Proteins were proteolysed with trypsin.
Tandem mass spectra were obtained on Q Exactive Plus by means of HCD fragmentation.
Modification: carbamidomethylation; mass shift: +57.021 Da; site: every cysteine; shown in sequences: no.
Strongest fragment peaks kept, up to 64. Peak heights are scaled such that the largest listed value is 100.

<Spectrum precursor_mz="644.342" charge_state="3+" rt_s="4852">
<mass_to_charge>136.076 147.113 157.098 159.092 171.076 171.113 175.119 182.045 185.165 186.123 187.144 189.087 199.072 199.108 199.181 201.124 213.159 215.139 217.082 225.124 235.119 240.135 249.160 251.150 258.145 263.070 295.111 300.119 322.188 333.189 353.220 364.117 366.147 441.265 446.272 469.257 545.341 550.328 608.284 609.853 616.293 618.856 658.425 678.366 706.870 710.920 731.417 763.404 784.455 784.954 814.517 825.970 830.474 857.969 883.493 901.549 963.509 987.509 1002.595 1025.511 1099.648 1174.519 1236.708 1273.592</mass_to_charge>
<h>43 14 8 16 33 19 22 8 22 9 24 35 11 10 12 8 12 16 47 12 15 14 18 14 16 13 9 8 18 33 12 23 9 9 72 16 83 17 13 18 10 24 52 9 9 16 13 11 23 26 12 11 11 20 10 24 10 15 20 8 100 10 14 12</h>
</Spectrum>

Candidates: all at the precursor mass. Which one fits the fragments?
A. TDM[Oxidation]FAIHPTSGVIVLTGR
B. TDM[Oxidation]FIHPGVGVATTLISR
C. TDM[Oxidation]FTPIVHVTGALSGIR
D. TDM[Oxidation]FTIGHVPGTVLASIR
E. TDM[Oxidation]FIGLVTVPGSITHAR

Candidate A: TDM[Oxidation]FAIHPTSGVIVLTGR.

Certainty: secure, 99%
Peaks accounted for: 157.098 [internal GV] | 171.113 [internal PT-CO] | 175.119 [y1] | 185.165 [internal VI-CO] | 187.144 [internal LT-CO] | 189.087 [a2] | 199.072 [b2-H2O] | 199.108 [internal PT] | 213.159 [internal VI] | 215.139 [internal LT] | 217.082 [b2] | 235.119 [internal HP] | 251.150 [internal IH] | 263.070 [internal DM[Oxidation]] | 295.111 [internal M[Oxidation]F] | 300.119 [b3-CH4SO] | 322.188 [internal AIH] | 333.189 [y3] | 364.117 [b3] | 366.147 [internal M[Oxidation]FA] | 446.272 [y4] | 469.257 [internal FAIH] | 545.341 [y5] | 550.328 [y11++] | 609.853 [y12-H2O++] | 618.856 [y12++] | 658.425 [y6] | 710.920 [y14++] | 784.455 [y15++] | 784.954 [y15++ M+1] | 814.517 [y8] | 825.970 [y16-CH4SO++] | 857.969 [y16++] | 901.549 [y9] | 1002.595 [y10] | 1099.648 [y11] | 1174.519 [b11] | 1236.708 [y12] | 1273.592 [b12]